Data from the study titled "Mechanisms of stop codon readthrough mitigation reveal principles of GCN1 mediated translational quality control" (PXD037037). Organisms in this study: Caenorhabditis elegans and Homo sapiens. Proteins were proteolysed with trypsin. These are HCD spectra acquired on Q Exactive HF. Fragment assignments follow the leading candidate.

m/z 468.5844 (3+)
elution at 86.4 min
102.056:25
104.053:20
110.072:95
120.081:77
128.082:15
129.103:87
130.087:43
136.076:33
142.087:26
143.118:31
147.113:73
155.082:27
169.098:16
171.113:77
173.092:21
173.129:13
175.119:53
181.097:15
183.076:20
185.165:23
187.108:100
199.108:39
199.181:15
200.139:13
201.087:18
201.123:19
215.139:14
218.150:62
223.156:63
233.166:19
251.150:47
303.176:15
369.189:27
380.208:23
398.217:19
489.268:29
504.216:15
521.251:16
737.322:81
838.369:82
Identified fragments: y(1) (147.113) | y(2) (218.150) | y(5) (489.268) | b(2) (251.150) | b(3) (398.217) | y(1)-H2O (129.103) | y(1)-NH3 (130.087) | y(2)-H2O (200.139) | y(2)-NH3 (201.123) | b(3)-H2O (380.208) | a(2) (223.156) | Imm-M (104.053) | Imm-H (110.072) | Imm-F (120.081)
ID: HIFLSMK[Carboxymethyl]GVDAK (confidence 35%); none of these (confidence 65%)
Neutral mass: 1402.731 Da